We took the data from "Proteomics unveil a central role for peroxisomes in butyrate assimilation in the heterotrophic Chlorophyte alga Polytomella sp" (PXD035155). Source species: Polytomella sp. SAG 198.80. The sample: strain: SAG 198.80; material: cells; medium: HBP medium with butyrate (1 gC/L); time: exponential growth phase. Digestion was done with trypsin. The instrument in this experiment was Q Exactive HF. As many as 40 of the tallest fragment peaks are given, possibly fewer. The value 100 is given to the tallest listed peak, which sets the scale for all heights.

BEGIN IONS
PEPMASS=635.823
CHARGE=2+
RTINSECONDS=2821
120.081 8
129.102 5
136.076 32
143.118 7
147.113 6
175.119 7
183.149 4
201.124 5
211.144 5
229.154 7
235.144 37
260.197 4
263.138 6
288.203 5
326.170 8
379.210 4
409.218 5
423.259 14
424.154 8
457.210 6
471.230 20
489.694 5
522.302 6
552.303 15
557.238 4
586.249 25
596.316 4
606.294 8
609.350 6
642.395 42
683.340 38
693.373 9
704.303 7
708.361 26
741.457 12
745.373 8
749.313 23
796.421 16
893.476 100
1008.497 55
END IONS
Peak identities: y1-H2O at 129.102; imm Y at 136.076; y1 at 147.113; int(PL-CO) at 183.149; int(PL) at 211.144; a2 at 235.144; y2 at 260.197; b2 at 263.138; int(DPL) at 326.170; y3 at 423.259; int(MEY) at 424.154; b4-H2O at 457.210; y4 at 552.303; y5 at 683.340; y6 at 796.421; y7 at 893.476; y8 at 1008.497
Plausible peptides: {"YVDPLMEYLK": "99%"}
Backbone bonds with an ion: 8 of 9; Residues whose order the peaks leave open: Y1-V2